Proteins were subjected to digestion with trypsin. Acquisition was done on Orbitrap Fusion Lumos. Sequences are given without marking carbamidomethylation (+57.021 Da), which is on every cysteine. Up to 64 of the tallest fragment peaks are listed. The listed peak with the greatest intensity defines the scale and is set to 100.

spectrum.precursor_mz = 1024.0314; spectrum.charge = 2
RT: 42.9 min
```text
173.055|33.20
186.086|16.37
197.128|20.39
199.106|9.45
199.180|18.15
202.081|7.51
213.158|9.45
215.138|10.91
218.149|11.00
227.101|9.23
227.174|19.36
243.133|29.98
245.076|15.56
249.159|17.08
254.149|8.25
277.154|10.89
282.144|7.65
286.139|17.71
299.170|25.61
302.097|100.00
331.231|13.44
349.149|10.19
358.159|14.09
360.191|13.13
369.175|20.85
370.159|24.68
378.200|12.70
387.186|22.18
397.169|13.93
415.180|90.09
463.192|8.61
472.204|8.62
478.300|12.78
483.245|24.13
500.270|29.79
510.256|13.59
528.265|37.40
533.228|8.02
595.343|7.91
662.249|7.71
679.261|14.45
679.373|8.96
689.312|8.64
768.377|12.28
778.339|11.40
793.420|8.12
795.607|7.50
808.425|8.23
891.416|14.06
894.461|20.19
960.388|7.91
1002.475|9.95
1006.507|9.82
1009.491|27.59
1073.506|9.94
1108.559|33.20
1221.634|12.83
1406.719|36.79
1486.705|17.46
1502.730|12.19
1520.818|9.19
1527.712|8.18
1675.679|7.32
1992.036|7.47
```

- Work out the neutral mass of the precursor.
  2046.048 Da, calculated as (m/z − 1.00728) × 2.

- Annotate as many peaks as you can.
  * 173.055 = b2
* 186.086 = internal GQ
* 199.180 = internal IL-CO
* 202.081 = internal NS
* 213.158 = internal IV
* 215.138 = internal EI-CO
* 218.149 = y2
* 227.174 = internal IL
* 243.133 = internal EI
* 245.076 = internal DE
* 299.170 = internal IGQ
* 302.097 = b3
* 331.231 = y3
* 349.149 = internal SNF
* 358.159 = internal DEI
* 387.186 = a4
* 397.169 = b4-H2O
* 415.180 = b4
* 463.192 = internal NSNF
* 478.300 = y4
* 500.270 = a5
* 510.256 = b5-H2O
* 528.265 = b5
* 679.373 = y6
* 793.420 = y7
* 894.461 = y8
* 1009.491 = y9
* 1108.559 = y10
* 1221.634 = y11
* 1406.719 = y13

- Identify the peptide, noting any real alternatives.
  * GDEILIGQIVDTNSNFIAK (prob. 0.99)

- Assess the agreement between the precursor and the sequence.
  Computed m/z 1024.0389, giving -7.4 ppm error.

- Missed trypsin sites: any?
  No, none.